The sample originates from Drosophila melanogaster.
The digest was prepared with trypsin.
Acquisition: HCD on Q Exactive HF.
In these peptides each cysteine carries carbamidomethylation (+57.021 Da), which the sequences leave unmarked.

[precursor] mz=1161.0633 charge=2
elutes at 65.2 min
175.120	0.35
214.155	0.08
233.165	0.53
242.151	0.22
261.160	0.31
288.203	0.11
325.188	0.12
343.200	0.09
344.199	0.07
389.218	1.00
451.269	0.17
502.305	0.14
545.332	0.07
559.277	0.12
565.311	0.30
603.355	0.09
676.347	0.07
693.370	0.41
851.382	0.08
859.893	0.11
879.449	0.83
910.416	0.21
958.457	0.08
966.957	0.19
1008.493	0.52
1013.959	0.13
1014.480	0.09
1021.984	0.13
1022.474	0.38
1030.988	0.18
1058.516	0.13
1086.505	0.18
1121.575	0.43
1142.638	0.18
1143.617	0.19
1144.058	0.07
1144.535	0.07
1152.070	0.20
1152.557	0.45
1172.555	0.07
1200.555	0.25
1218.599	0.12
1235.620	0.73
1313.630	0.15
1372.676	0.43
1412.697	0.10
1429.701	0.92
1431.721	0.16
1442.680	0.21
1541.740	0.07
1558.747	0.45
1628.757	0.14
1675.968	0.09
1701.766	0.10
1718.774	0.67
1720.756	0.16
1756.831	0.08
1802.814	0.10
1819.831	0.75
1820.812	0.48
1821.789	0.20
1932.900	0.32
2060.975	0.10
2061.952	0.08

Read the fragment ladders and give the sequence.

Since the precursor at m/z 1161.0633 has charge 2+, its neutral mass is 2320.112 Da.

Starting from water plus a proton (19.018), the y series reads from the C-terminus:
y1 175.120: +156.102 = R
y2 288.203: +113.083 = L/I
y3 451.269: +163.066 = Y
y4 565.311: +114.042 = N
y5 693.370: +128.059 = Q
y6 879.449: +186.079 = W
y7 1008.493: +129.044 = E
y8 1121.575: +113.082 = L/I
y9 1235.620: +114.045 = N
y10 1372.676: +137.056 = H
y11 1429.701: +57.025 = G
y12 1558.747: +129.046 = E
y13 1718.774: +160.027 = C(+57.02)
y14 1819.831: +101.057 = T
y15 1932.900: +113.069 = L/I
y16 2060.975: +128.075 = Q
Final y -> MH+: 260.14 = possibly F + L/I (order not shown)

b ladder, starting at 1.007 for a proton, read from the N-terminus:
b2 261.160: +260.153 = possibly F + L/I (order not shown)
b3 389.218: +128.058 = Q
b4 502.305: +113.087 = L/I
b5 603.355: +101.050 = T
b(n) 1086.505: +483.150 = a gap, left open
b(n) 1200.555: +114.050 = N
b(n) 1313.630: +113.075 = L/I
b(n) 1442.680: +129.050 = E
b(n) 1628.757: +186.077 = W
b(n) 1756.831: +128.074 = Q

So far the sequence reads (260.153 Da)QLTCEGHNLEWQNYLR, with masses in place of the unread parts. L is written for L/I.

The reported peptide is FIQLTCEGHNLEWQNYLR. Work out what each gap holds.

260.153: FI, 260.152 by calculation
Its calculated mass is 2320.106 Da, and the precursor gives 2320.112.

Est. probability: 0.99
Fragment annotation:
  175.120 y1+
  214.155 int IQ-CO
  233.165 a2+
  242.151 int IQ
  261.160 b2+
  288.203 y2+
  325.188 int QLT-H2O
  343.200 int QLT
  389.218 b3+
  451.269 y3+
  502.305 b4+
  565.311 y4+
  603.355 b5+
  676.347 y5-NH3+
  693.370 y5+
  851.382 y13-NH3++
  859.893 y13++
  879.449 y6+
  910.416 y14++
  966.957 y15++
  1008.493 y7+
  1021.984 y16-H2O++
  1022.474 y16-NH3++
  1030.988 y16++
  1058.516 a9+
  1086.505 b9+
  1121.575 y8+
  1152.070 precursor-H2O++
  1152.557 precursor-NH3++
  1172.555 a10+
  1200.555 b10+
  1218.599 y9-NH3+
  1235.620 y9+
  1313.630 b11+
  1372.676 y10+
  1429.701 y11+
  1442.680 b12+
  1558.747 y12+
  1628.757 b13+
  1701.766 y13-NH3+
  1718.774 y13+
  1756.831 b14+
  1802.814 y14-NH3+
  1819.831 y14+
  1932.900 y15+
  2060.975 y16+